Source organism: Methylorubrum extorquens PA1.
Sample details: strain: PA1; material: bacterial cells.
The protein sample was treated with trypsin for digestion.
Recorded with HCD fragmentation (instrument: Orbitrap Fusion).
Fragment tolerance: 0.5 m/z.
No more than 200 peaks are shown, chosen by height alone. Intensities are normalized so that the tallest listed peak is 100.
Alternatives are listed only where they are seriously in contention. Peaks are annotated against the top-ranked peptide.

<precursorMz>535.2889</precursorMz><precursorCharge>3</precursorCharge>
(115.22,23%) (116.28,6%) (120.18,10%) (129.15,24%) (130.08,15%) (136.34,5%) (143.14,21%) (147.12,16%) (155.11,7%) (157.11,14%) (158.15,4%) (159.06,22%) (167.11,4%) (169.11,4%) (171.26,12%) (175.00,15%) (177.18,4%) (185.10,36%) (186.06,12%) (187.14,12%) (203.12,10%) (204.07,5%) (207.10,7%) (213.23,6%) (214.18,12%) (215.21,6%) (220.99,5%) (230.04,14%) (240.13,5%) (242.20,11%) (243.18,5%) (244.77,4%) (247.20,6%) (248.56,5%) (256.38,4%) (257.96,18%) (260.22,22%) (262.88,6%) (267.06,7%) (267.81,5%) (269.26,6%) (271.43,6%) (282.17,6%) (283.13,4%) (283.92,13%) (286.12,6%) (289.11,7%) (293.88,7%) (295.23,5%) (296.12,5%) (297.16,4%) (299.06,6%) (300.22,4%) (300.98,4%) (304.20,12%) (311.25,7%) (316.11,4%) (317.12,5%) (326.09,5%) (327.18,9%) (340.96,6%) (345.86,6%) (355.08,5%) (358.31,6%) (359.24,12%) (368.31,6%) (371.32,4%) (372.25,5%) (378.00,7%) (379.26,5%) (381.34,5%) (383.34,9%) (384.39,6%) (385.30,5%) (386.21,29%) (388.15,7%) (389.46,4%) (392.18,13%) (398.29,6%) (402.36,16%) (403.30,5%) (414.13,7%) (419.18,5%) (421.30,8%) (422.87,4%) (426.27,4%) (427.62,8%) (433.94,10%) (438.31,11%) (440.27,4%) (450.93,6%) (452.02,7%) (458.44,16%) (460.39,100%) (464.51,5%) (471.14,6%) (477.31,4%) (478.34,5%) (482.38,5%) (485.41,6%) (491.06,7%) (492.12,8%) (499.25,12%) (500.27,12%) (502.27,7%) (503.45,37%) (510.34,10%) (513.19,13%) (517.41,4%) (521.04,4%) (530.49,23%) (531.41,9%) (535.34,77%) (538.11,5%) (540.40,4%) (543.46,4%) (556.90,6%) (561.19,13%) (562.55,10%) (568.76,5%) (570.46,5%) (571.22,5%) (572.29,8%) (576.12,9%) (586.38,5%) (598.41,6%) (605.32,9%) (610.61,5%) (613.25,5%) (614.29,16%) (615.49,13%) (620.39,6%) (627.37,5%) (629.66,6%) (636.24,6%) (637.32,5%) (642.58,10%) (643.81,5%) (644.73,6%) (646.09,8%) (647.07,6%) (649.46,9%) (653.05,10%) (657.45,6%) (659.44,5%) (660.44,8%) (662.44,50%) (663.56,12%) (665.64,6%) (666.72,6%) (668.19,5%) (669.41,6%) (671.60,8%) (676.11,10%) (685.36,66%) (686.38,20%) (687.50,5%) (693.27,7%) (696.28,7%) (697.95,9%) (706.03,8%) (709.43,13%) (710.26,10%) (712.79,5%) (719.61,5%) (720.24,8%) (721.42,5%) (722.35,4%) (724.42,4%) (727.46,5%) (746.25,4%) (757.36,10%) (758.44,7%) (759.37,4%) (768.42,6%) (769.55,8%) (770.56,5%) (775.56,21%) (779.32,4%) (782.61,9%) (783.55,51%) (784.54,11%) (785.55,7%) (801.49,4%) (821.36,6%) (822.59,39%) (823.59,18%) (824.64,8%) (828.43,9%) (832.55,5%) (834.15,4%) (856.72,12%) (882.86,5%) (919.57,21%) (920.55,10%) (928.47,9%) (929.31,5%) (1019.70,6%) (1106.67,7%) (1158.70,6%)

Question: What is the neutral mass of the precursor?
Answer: (m/z − 1.00728) × 3 = 1602.845 Da.

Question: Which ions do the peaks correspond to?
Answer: 147.12 [y1 +K] | 260.22 [y2 +L] | 359.24 [y3 +V] | 458.44 [y4 +V] | 605.32 [y5 +F] | 662.44 [y6 +G] | 822.59 [y7 +C[+57.0215]] | 919.57 [y8 +P] | 460.39 [y8 2+] | 653.05 [y12 2+] | 709.43 [y13 2+ +L] | 614.29 [b6] | 685.36 [b7 +A] | 392.18 [b8 2+ +P] | 500.27 [b10 2+ +C[+57.0215]G] | 129.15 [y1-H2O] | 242.20 [y2-H2O] | 159.06 [a2] | 120.18 [imm(F)] | 663.56 [y6 iso1] | 686.38 [b7 iso1] | 823.59 [y7 iso1] | 920.55 [y8 iso1]

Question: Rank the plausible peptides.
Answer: DALKGEAPC[+57.0215]GFVVLK
Reliability: 0.99

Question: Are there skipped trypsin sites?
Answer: The sequence shows 1: after K4.

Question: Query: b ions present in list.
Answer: b6, b7, b8 and b10.

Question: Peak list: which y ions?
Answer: y1, y2, y3, y4, y5, y6, y7, y8, y12 and y13.